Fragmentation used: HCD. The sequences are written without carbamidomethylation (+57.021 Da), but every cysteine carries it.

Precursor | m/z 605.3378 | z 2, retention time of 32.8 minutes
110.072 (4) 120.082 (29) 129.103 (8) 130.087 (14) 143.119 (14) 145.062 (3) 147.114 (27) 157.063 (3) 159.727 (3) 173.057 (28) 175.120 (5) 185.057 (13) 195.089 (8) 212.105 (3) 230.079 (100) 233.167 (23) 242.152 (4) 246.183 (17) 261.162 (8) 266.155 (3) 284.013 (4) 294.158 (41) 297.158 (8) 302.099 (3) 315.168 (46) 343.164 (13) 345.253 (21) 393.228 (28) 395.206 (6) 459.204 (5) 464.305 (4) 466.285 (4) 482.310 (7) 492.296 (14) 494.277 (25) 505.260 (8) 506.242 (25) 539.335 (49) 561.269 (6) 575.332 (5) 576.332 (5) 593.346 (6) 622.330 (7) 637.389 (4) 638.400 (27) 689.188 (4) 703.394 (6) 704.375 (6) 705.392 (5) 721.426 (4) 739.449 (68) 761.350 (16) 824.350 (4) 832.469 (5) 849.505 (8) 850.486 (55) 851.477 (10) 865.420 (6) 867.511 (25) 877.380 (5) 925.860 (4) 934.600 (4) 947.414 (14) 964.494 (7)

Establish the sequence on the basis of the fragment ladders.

The precursor sits at m/z 605.3378 with charge 2+, so the neutral mass is 1208.661 Da.

y series, read from the C-terminus, beginning at water plus a proton (19.018):
y1 147.114: +128.096 = K
y2 246.183: +99.069 = V
y3 345.253: +99.070 = V
y4 482.310: +137.057 = H
y5 539.335: +57.025 = G
y6 638.400: +99.065 = V
y7 739.449: +101.049 = T
y8 867.511: +128.062 = Q
Beyond the last y ion, up to the whole peptide (MH+): 342.16 = an unassigned stretch

With a proton (1.007) as the starting point, the b ladder from the N-terminus reads:
b2 173.057: +172.050 = a gap that may be D + G (this step gives no order)
b3 230.079: +57.022 = G
b4 343.164: +113.085 = L/I
b? 865.420: +522.256 = an unassigned stretch
b? 964.494: +99.074 = V
From the final b ion to the whole peptide (MH+ minus water): 227.16 = a gap that may be K + V (this step gives no order)

From these steps alone: [172.050 Da]GLQTVGHVVK. Leu and Ile weigh the same, so both are written L.

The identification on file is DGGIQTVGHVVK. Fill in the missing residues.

172.050 = DG (calculated 172.048)
The peptide's calculated mass is 1208.651 Da.

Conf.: 0.99
Annotated peaks:
  110.072 Imm-H
  129.103 y1-H2O
  130.087 y1-NH3
  145.062 a2
  147.114 y1
  173.057 b2
  195.089 int(GH)
  230.079 b3
  242.152 int(IQ)
  246.183 y2
  294.158 int(VGH)
  315.168 a4
  343.164 b4
  345.253 y3
  393.228 int(VGHV)
  395.206 int(TVGH)
  464.305 y4-H2O
  482.310 y4
  539.335 y5
  638.400 y6
  739.449 y7
  849.505 y8-H2O
  850.486 y8-NH3
  865.420 b9
  867.511 y8
  964.494 b10